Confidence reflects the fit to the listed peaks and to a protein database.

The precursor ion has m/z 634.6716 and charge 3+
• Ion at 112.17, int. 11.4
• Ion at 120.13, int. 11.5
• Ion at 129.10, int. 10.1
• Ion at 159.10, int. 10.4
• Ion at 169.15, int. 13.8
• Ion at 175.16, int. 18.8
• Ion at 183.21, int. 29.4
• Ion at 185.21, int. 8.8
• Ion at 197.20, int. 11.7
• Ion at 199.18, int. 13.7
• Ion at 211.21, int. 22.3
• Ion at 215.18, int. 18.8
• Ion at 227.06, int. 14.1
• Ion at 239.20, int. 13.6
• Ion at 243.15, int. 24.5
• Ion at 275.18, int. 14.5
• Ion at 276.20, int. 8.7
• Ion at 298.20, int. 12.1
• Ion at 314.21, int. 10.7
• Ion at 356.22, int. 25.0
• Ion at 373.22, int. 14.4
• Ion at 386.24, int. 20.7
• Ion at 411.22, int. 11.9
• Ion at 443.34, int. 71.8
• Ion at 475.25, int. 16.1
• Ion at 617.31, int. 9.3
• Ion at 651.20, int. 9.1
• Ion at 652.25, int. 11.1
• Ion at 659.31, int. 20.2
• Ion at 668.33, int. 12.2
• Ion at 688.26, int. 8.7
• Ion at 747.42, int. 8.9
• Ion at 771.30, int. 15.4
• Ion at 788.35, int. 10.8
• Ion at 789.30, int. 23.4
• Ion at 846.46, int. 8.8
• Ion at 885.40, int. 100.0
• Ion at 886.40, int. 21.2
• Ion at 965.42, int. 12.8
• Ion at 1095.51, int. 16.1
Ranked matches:
1. IEAFSGTTPLPEALWAAK [strong]
Modified residues: none
Molecular formula: C89H136N20O26
Monoisotopic mass: 1900.9935 Da
Precursor error: -0.3 ppm
Intensity explained: 54%
Backbone bonds with an ion: 7 of 17
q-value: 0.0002
Protein match: Putative endodeoxyribonuclease (SPN3US_0206, G5DEU9)
Position in protein: 91-108
Organism: Salmonella phage
Observed mass: 1900.993 Da
Order not shown by the fragments: I1-E2, F4-T8, P9-L10, A13-L14, W15-K18
Peak labels: 120.13: Imm-F, 129.10: y1-H2O+, 159.10: Imm-W, 215.18: a2+, 243.15: b2+, 314.21: b3+, 443.34: y8++, 475.25: y4+, 659.31: y6+, 688.26: b7-H2O+, 771.30: y7-NH3+, 788.35: y7+, 789.30: b8-H2O+, 885.40: y8+, 886.40: y8+ iso1, 1095.51: y10+

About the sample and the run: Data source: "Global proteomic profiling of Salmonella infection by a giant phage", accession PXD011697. Sample source (organism): Salmonella phage SPN3US. The digesting enzyme was trypsin. The measurements were made on Orbitrap Fusion Lumos. Expect fragment mass errors of up to 0.5 m/z.